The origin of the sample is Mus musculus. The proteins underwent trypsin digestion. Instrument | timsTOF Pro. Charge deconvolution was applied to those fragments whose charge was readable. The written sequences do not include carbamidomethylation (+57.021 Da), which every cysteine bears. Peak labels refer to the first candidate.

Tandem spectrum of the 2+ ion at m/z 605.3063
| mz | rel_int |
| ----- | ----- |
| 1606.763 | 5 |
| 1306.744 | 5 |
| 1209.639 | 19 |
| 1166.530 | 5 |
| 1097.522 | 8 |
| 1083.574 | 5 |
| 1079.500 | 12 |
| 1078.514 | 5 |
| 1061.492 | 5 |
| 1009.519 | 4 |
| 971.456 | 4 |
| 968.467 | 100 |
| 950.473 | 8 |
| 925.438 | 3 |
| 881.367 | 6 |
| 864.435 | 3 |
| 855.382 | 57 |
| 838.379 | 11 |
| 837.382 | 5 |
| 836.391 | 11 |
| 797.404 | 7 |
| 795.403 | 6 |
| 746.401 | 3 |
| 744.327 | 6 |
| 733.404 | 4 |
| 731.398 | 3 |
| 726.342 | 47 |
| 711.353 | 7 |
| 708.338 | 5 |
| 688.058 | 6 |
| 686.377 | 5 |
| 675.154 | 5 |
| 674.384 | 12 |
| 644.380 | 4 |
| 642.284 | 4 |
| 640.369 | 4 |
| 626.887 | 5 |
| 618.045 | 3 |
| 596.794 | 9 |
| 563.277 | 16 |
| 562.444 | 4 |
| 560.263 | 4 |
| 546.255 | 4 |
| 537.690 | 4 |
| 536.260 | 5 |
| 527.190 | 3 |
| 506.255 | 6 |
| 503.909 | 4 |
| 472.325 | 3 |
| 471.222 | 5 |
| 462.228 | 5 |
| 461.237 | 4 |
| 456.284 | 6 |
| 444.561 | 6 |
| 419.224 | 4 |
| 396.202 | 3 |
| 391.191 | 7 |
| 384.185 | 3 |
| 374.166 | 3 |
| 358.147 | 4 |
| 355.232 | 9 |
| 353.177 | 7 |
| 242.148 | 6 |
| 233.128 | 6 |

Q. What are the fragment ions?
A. 391.191 is y3; 462.228 is y4; 563.277 is y5; 726.342 is y6; 855.382 is y7; 968.467 is y8; 242.148 is b2; 355.232 is b3; 374.166 is y3-NH3; 546.255 is y5-NH3; 708.338 is y6-H2O; 837.382 is y7-H2O; 1078.514 is y9-H2O; 1079.500 is y9-NH3; 596.794 is precursor-NH3^2

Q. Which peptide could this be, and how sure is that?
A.
* LQLEYTATDR, probability 0.99